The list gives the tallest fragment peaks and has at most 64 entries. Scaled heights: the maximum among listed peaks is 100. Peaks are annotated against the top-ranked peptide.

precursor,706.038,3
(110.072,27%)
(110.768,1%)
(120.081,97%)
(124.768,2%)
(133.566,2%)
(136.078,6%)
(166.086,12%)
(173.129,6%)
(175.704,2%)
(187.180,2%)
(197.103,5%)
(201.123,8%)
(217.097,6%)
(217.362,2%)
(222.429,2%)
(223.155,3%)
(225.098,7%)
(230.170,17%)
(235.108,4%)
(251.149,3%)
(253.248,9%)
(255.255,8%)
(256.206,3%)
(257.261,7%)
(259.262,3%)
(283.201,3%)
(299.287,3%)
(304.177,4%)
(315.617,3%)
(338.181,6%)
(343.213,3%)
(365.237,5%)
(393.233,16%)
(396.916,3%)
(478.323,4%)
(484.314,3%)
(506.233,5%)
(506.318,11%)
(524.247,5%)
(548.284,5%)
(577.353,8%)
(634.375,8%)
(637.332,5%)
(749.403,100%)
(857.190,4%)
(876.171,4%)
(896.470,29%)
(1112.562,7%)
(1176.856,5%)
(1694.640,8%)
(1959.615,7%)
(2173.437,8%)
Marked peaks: 166.09 (y1) | 393.23 (b1) | 506.32 (b2) | 577.35 (b3) | 634.38 (b4) | 749.40 (b5) | 896.47 (b6) | 1112.56 (b8-H2O) | 365.24 (a1) | 478.32 (a2) | 173.13 (internal-SL-CO) | 197.10 (internal-SH-CO) | 201.12 (internal-SL) | 217.10 (internal-FS-H2O) | 223.16 (internal-HL-CO) | 225.10 (internal-SH) | 235.11 (internal-FS) | 251.15 (internal-HL) | 338.18 (internal-LSH) | 110.07 (imm. H) | 120.08 (imm. F) | 136.08 (imm. Y) | 230.17 (whole tag)
Leading candidate: [+229.1629]-YLAGDFFSLADLSHLAF [90%]
Formula: C99[13C]4H147N20[15N]O27 | Theoretical neutral mass: 2115.0880 Da | Matched intensity: 76% | Cleavages seen: 7 of 16 | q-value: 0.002 | Protein's organism: Pisum sativum | Cleavage: one end was not made by the enzyme | Order taken from the database: F7-A16

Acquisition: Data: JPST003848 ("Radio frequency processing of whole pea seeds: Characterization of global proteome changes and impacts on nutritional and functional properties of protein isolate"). Organism(s): Lathyrus oleraceus subsp. oleraceus. The sample: material: seed protein isolate. Protease: trypsin. Acquired on Q Exactive.